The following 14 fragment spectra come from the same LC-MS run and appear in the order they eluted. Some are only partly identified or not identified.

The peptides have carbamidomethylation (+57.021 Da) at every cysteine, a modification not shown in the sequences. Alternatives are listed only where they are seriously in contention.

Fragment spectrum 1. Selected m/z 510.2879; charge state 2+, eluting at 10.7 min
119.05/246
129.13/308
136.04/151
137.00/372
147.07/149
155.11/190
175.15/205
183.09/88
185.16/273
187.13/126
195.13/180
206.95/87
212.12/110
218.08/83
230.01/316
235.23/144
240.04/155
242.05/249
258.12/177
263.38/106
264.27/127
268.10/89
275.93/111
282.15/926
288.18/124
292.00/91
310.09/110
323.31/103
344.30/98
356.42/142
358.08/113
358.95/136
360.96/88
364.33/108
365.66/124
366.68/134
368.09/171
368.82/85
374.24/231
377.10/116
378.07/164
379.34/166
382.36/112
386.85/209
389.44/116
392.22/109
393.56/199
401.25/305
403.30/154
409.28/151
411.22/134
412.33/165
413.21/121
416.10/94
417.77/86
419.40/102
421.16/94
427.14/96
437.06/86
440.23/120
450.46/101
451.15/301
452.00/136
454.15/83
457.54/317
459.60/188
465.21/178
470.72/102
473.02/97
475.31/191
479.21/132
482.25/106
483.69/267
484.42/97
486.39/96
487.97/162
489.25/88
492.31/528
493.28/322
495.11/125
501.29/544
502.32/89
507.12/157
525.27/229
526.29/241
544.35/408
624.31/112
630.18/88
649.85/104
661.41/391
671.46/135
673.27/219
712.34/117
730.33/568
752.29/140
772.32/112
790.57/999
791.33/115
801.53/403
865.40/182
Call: TQEK(+8.01)EQIK(+8.01) (almost certain)
Annotation:
y6 790.57
precursor-H2O 2+ 501.29
y5 661.41
y1-H2O 137.00
b2 230.01
y4 525.27
y1 155.11
b7 865.40
b6 752.29
b4 495.11
b5 624.31
b2-H2O 212.12
y2 268.10

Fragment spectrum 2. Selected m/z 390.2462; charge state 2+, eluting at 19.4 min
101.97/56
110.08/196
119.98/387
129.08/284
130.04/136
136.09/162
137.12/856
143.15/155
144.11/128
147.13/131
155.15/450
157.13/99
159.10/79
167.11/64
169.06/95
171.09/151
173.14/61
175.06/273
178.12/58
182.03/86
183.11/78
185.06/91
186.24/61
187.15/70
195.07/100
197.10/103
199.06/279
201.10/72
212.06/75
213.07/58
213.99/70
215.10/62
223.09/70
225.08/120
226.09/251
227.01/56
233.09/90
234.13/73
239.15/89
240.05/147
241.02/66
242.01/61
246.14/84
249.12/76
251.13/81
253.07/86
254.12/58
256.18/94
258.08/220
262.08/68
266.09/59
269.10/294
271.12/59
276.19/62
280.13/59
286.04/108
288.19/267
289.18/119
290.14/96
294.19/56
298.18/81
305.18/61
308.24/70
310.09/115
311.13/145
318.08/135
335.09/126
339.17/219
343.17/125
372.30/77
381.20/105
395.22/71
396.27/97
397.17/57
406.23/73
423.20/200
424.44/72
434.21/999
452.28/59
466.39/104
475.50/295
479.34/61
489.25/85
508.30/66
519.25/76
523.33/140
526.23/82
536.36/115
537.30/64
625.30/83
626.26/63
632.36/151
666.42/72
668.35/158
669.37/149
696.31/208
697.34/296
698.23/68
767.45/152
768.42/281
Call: QQALLAK(+8.01) (highly likely)
Annotation:
y1-H2O 137.12
y1 155.15
y2 226.09
y3 339.17
b4-H2O 423.20
b2-NH3 240.05
b3-NH3 311.13
y5 523.33
b3-H2O 310.09
b5-H2O 536.36
precursor-H2O 2+ 381.20
b2-H2O 239.15
b6 625.30
y4 452.28

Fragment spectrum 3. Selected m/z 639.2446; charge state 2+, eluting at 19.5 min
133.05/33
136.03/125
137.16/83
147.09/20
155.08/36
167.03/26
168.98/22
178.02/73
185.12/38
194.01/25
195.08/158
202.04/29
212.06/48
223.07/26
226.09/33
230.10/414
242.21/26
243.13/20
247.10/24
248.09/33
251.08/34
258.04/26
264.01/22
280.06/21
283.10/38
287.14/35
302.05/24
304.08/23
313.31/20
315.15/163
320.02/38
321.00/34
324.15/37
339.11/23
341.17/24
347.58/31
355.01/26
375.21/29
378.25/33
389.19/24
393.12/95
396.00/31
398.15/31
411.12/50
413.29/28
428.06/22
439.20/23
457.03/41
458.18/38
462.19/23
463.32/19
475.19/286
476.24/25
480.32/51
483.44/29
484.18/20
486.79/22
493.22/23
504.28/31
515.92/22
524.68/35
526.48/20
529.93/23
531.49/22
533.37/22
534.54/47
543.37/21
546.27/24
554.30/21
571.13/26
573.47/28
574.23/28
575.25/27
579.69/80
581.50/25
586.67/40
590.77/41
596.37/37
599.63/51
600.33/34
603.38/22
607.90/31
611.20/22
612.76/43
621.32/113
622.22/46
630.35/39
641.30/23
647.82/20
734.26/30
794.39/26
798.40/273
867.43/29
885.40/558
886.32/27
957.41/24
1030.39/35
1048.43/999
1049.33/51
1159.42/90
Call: TQYSCYCCK(+8.01) (almost certain)
Annotation:
y7 1048.43
y6 885.40
b2 230.10
y3 475.19
y5 798.40
y2 315.15
imm. Y 136.03
y4-NH3 621.32
b3 393.12
y8-NH3 1159.42
y8-H2O 2+ 579.69
y7 13C 1049.33
b4 480.32
b2-H2O 212.06
y1 155.08
y7-H2O 1030.39
b3-H2O 375.21
y6 13C 886.32
y3 13C 476.24
b4-H2O 462.19

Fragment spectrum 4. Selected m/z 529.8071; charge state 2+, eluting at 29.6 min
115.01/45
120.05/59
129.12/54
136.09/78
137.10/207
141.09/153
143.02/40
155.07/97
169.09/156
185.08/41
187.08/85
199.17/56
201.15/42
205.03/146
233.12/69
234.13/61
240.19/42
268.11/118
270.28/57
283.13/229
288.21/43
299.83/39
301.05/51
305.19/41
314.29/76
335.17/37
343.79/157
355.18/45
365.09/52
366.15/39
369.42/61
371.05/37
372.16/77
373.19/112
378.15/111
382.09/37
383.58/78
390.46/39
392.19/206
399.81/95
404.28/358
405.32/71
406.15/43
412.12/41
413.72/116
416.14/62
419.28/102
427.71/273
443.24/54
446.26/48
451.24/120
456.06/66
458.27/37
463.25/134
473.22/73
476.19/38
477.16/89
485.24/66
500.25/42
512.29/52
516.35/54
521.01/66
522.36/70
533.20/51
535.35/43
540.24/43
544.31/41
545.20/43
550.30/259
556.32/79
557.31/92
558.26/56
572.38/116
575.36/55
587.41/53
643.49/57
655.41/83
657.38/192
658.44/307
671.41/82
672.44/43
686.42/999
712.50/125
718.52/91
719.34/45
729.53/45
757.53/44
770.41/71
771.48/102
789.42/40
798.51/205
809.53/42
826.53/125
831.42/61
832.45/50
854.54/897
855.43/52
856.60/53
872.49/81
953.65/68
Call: K(+8.01)PGLPGQPAVS (almost certain)
Annotation:
b7 686.42
b9 854.54
b4 404.28
a7 658.44
b9 2+ 427.71
b7 2+ 343.79
y2 205.03
a9 826.53
y4 373.19
y2-H2O 187.08
y7 655.41
b4 13C 405.32
b10 953.65
b9 13C 855.43
y4-H2O 355.18

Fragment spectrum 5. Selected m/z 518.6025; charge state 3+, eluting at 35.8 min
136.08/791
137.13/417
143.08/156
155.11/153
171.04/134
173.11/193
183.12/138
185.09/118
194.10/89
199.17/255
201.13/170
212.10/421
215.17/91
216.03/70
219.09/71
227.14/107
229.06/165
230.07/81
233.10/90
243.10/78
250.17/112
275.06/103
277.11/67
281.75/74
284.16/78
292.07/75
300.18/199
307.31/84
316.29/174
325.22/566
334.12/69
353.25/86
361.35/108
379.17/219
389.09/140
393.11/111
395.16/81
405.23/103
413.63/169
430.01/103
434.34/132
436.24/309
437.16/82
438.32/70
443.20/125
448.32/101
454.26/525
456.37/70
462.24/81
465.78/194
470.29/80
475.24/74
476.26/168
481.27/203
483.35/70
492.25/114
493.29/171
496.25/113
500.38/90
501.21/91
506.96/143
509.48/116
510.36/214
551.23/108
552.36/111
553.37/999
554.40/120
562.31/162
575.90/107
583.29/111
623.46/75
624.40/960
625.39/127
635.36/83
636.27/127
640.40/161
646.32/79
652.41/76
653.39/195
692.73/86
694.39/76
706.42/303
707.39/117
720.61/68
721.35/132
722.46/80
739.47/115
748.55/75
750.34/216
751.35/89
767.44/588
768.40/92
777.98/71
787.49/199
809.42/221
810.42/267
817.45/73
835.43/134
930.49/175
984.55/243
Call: K(+8.01)LENCNYAVELGK(+8.01) (more likely than not); or K(+8.01)IENCNYAVELGK(+8.01) (less likely)
Leucine and isoleucine cannot be told apart here.
Annotation for the first candidate:
y5 553.37
y6 624.40
imm. Y 136.08
b6 767.44
y3 325.22
y4 454.26
y2 212.10
b3 379.17
y7 787.49
b7 2+ 465.78
b7 930.49
b4 493.29
b4-NH3 476.26
y1 155.11
b5-NH3 636.27
y6 13C 625.39
y5 13C 554.40
b2 250.17
b6 13C 768.40
b8 2+ 501.21
b5-H2O 635.36
b4-H2O 475.24
y5 2+ 277.11

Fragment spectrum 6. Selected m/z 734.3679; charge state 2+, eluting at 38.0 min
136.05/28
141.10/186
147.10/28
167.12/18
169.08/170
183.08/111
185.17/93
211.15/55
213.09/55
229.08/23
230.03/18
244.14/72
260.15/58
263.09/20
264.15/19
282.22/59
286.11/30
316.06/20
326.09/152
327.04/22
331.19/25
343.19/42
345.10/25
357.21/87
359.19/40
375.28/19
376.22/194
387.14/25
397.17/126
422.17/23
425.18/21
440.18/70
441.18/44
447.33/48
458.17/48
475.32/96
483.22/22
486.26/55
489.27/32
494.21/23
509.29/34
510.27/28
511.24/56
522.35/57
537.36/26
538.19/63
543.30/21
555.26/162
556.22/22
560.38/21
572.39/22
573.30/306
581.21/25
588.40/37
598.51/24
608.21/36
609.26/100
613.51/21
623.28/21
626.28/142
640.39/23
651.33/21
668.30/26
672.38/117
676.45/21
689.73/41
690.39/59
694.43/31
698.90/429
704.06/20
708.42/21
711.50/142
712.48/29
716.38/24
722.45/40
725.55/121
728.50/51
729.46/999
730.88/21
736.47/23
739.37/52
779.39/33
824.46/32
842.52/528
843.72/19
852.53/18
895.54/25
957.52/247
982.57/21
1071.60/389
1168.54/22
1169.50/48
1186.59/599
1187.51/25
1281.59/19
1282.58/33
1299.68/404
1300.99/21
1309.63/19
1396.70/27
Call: APLDNDIGVSEATR(+10.01) (almost certain)
Annotation:
y7 729.46
y11 1186.59
y8 842.52
y13 2+ 698.90
y12 1299.68
y10 1071.60
y5 573.30
y9 957.52
a2 141.10
b2 169.08
y5-H2O 555.26
b6 626.28
b4 397.17
precursor-H2O 2+ 725.55
y6 672.38
b6-NH3 609.26
y1 185.17
y3 357.21
b3 282.22
b5 511.24
y4 486.26
b7 739.37
y11-NH3 1169.50
b7-NH3 722.45
b6-H2O 608.21
b8-NH3 779.39
y12-NH3 1282.58
y8-H2O 824.46
y2 286.11
y13 1396.70
b9 895.54
y11 13C 1187.51
b5-NH3 494.21
y11-H2O 1168.54
a5 483.22
b10 982.57
y1-H2O 167.12

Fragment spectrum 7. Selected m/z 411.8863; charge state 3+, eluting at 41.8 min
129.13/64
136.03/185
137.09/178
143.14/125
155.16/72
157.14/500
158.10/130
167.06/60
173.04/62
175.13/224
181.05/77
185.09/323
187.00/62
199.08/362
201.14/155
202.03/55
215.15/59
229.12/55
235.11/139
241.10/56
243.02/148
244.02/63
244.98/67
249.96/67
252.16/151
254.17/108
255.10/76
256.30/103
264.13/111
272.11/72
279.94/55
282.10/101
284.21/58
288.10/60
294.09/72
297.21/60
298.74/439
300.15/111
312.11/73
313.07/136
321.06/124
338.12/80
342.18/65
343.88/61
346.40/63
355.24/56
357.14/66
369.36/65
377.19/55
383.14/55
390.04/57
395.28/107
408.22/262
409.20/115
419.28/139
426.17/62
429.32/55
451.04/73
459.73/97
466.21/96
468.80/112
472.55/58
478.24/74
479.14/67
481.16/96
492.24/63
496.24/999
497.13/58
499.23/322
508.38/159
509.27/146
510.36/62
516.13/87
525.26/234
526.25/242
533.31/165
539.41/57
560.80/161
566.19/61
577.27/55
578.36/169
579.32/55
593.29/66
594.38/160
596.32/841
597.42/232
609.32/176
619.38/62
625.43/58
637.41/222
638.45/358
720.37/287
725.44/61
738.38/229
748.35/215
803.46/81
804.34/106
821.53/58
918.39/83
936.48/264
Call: NGVPLDLQDPR(+10.01) (almost certain)
Annotation:
b6 596.32
b6 2+ 298.74
y3 2+ 199.08
y5 638.45
y1 185.09
y4 525.26
b6 13C 597.42
y10 2+ 560.80
b8 2+ 419.28
y2-H2O 264.13
y2 282.10
b5 481.16
y6 2+ 377.19

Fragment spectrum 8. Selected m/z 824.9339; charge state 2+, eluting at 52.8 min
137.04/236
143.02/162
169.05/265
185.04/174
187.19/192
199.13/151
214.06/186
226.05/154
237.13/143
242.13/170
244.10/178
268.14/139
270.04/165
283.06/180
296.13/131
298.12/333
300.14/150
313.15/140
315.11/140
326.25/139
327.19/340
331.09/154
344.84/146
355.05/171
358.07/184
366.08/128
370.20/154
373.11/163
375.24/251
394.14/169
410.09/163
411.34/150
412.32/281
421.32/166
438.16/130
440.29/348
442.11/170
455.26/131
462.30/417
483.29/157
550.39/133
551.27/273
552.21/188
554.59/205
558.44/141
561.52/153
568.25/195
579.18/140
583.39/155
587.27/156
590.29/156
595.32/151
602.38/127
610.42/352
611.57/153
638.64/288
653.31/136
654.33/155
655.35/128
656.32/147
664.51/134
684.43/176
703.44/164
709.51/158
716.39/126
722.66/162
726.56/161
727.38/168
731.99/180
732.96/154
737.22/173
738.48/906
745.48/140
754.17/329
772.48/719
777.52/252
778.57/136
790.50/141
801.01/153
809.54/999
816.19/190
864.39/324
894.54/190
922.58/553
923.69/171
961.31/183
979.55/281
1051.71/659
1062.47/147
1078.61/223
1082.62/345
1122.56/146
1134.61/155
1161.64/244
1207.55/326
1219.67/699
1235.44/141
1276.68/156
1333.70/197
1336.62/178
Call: VSEGGPAEIAGLQIGDK(+8.01) (almost certain)
Annotation:
y8 809.54
y7 738.48
y12 1219.67
y10 1051.71
y9 922.58
y12 2+ 610.42
y4 440.29
y3 327.19
b3-H2O 298.12
b2-H2O 169.05
y14 1333.70
y5 568.25
b2 187.19
precursor-H2O 2+ 816.19
y15 2+ 731.99
y9 13C 923.69
b8 727.38
y2 270.04
b4 373.11
y13 1276.68
y11 1122.56
y5-H2O 550.39

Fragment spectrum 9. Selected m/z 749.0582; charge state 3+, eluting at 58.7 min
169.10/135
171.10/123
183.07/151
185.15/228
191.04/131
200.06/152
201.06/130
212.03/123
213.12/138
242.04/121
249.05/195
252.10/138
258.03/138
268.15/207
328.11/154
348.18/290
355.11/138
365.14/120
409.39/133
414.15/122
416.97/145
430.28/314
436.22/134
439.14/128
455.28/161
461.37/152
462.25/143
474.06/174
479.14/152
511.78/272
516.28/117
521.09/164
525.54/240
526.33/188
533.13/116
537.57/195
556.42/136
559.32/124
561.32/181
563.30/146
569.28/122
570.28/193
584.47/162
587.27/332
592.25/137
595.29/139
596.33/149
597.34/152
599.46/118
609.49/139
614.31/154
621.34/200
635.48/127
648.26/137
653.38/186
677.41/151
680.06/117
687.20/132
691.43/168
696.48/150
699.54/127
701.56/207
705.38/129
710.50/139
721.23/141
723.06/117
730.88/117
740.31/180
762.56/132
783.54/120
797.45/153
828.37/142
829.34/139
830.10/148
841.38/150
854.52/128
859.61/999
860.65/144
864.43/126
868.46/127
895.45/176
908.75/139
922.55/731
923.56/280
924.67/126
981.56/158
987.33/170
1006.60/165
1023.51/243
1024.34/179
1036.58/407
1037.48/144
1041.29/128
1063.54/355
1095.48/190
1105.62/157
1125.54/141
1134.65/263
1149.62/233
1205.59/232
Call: AAGCNIPVASVAAGFPAGQTHLK(+8.01) (highly likely)
Annotation:
y8 859.61
y10 1063.54
b6 587.27
y8 2+ 430.28
y11 1134.65
y20 2+ or b11-NH3 1023.51
y12 1205.59
y2 268.15
y6 691.43
y9 1006.60
b3 200.06
y14 2+ 696.48
y17 2+ 830.10
y8 13C 860.65
b12 2+ 556.42
y7 762.56
b6-H2O 569.28

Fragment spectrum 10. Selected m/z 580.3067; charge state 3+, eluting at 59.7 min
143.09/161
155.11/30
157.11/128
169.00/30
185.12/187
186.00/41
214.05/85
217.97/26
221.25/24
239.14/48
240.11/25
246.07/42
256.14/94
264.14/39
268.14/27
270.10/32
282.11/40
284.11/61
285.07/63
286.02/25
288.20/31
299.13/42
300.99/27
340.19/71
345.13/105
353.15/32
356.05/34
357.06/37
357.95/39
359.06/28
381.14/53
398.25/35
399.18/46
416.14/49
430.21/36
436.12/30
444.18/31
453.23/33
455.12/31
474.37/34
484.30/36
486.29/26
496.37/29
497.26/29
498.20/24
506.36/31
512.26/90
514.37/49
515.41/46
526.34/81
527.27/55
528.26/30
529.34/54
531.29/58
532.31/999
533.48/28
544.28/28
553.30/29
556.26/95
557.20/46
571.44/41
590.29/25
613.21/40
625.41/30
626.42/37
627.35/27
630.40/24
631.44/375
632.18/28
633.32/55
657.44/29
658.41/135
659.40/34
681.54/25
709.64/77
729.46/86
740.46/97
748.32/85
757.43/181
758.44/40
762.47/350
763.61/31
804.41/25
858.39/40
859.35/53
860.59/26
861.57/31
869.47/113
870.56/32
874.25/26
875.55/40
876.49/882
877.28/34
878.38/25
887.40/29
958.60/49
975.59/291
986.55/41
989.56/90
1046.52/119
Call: R(+10.01)YTLNVLEDLGDGQK(+8.01) (almost certain)
Annotation:
y10-H2O 2+ 532.31
b6 757.43
b5 658.41
y8 869.47
y7 or b6-NH3 740.46
y5 512.26
b4-H2O 526.34
y3 340.19
b6 13C 758.44
b5 13C 659.40
y1 155.11
y6 625.41
b4 544.28

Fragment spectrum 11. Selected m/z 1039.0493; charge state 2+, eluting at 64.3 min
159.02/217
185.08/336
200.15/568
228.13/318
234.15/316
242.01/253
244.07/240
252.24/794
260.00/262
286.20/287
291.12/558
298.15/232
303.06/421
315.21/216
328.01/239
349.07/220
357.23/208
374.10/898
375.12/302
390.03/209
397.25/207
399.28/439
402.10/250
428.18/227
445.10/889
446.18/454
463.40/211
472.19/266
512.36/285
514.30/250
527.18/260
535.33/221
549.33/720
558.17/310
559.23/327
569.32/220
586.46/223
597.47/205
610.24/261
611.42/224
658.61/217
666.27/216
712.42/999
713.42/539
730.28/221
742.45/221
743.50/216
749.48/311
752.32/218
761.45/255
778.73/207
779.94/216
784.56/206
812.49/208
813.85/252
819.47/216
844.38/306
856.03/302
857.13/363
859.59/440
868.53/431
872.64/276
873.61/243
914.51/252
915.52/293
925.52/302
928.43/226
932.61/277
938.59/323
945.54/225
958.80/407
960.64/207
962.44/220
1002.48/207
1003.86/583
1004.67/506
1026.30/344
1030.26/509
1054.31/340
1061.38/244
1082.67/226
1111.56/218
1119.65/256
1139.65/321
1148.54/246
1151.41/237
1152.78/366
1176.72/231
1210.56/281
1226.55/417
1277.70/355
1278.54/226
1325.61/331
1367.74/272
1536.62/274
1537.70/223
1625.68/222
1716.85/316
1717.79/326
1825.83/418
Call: K(+8.01)FLDGNELTLADCNLLPK(+8.01) (highly likely)
Annotation:
y2 252.24
precursor-H2O 2+ 1030.26
b16 1825.83
y10 1152.78
b15 2+ 857.13
b12 1325.61
y8 938.59
b10 1139.65
y2-H2O 234.15
b8 925.52
b4 512.36
b11 1210.56
b5 569.32
y6 752.32
b6-NH3 666.27
b7 812.49
b3 397.25

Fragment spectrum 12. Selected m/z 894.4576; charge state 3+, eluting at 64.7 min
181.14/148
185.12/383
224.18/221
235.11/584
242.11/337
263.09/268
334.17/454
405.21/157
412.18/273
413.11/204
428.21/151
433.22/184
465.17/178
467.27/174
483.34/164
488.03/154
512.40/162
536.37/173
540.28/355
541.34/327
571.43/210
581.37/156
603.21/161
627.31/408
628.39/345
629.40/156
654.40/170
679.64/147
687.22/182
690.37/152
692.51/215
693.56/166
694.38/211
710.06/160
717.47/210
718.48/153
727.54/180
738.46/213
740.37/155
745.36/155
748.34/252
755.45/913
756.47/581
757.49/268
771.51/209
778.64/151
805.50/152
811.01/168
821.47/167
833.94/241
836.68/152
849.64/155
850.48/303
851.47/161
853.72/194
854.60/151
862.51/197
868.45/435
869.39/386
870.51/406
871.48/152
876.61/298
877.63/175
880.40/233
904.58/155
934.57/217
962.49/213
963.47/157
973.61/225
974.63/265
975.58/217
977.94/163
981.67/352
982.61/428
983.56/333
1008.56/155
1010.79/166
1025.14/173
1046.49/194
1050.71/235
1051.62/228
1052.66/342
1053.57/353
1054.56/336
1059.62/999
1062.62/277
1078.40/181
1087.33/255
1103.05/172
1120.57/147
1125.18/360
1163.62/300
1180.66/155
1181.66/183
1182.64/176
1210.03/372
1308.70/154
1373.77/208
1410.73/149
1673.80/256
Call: YVAVMPPHIGDQPLTGAYTVTLDGR(+10.01) (almost certain)
Annotation:
y20 2+ 1059.62
a2 235.11
b3 334.17
y1 185.12
y23 2+ 1210.03
y21 2+ 1125.18
y2 242.11
y11 1163.62
y10 1062.62
b2 263.09
y16 1673.80
y2-H2O 224.18
y8 934.57
y18 2+ 962.49
b13-H2O 2+ 694.38
y5 571.43
y7 771.51
y13 1373.77
b4 433.22
y13 2+ 687.22
b11 1180.66
b7-H2O 740.37
b9 1008.56
b12 1308.70

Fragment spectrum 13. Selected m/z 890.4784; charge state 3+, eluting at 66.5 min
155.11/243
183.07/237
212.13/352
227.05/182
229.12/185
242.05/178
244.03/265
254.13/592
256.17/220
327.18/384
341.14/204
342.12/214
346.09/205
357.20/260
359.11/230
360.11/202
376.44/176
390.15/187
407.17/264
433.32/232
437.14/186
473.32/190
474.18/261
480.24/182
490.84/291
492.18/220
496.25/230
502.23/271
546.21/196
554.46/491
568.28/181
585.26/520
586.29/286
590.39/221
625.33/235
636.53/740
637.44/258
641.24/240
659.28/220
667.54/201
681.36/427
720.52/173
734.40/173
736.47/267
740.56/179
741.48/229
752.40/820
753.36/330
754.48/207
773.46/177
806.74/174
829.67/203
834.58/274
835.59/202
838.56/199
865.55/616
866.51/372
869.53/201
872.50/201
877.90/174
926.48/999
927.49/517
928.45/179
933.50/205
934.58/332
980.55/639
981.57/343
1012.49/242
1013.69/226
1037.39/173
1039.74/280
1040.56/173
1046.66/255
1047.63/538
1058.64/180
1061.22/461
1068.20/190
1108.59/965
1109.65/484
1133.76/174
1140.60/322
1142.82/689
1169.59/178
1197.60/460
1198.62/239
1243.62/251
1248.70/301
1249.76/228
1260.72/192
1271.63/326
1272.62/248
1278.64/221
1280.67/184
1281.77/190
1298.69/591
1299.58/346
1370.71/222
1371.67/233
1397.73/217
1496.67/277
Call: R(+10.01)LFPGQPAEENGAIAAGDIILAVNGR(+10.01) (about even)
Annotation:
y11 1108.59
y7 752.40
y9 980.55
y8 865.55
y11 13C 1109.65
y8 13C 866.51
y9 13C 981.57
y7 13C 753.36
y9 2+ 490.84
b11 2+ 625.33
y8 2+ 433.32
y12 2+ 590.39
y4-H2O 437.14
b10 2+ 568.28
y2 242.05
y7-H2O 734.40
y10 1037.39

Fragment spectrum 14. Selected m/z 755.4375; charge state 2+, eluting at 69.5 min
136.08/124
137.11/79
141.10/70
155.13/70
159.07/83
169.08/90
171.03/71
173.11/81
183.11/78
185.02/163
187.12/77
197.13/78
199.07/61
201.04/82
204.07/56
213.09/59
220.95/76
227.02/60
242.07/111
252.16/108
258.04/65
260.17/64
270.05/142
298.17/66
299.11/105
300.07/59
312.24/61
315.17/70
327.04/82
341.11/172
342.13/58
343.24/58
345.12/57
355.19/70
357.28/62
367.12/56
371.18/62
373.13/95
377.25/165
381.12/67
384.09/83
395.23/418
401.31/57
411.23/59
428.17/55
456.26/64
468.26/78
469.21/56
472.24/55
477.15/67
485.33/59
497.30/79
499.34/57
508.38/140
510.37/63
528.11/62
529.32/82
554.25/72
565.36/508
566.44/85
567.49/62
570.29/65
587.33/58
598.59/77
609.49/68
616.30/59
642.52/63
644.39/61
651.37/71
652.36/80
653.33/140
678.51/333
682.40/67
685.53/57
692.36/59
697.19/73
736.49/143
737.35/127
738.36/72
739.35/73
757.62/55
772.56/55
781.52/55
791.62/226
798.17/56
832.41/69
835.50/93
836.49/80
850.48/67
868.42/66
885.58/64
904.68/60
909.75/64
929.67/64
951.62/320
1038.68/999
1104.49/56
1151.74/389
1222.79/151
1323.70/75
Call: VSTALSCLLGLPLR(+10.01) (almost certain)
Annotation:
y9 1038.68
y5 565.36
y3 395.23
y10 1151.74
y6 678.51
y8 951.62
y7 791.62
b4-H2O 341.11
y3-H2O 377.25
y11 1222.79
b3-H2O 270.05
y4 508.38
b2-H2O 169.08
y5 13C 566.44
a2 159.07
b2 187.12
b8 832.41
y2 298.17
a3 260.17
b5 472.24

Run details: The material is from Homo sapiens. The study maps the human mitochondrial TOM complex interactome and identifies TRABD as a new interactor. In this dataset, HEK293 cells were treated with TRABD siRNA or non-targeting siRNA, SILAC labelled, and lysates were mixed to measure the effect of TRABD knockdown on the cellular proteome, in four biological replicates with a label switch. Sample details: strain: HEK293 Flp-In T-REx; material: whole cell lysate; medium: SILAC DMEM high glucose with 10% dialyzed FBS; time: 72 h after siRNA transfection; silac mix: TRABD siRNA versus non-targeting siRNA. Peptides were generated by digestion with trypsin. The spectra come from Orbitrap Ascend, and fragmentation was by HCD. Fragment masses are of low resolution, good to about 0.5 m/z.